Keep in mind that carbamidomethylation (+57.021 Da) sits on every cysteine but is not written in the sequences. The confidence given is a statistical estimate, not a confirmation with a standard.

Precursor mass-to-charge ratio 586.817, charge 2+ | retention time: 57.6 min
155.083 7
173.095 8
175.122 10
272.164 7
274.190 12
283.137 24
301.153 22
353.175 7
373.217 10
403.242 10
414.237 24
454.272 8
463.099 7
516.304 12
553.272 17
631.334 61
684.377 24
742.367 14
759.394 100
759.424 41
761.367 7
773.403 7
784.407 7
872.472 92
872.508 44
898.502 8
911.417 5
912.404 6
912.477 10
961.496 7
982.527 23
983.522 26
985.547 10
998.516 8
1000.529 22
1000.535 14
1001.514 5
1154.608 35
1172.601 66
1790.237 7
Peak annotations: y2 274.190, y4 516.304, y5 631.334, y6 759.394, y7 872.472, y8 1000.535, b2 173.095, b3 301.153, b4 414.237, b9 998.516, y6-NH3 742.367, y8-H2O 982.527, y8-NH3 983.522, b2-H2O 155.083, b3-H2O 283.137
Peptide call: ATQLQDLEVR
Posterior probability: 0.99
PTMs: none
Elemental formula: C49H85N15O18
Intensity explained: 54%
Cleavages seen: 7 of 9
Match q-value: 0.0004
Measured neutral mass: 1171.619 Da
Order not shown by the fragments: A1-T2, L7-E8

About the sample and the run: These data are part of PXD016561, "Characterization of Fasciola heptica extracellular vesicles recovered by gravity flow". This one is from Fasciola hepatica. Protease: trypsin.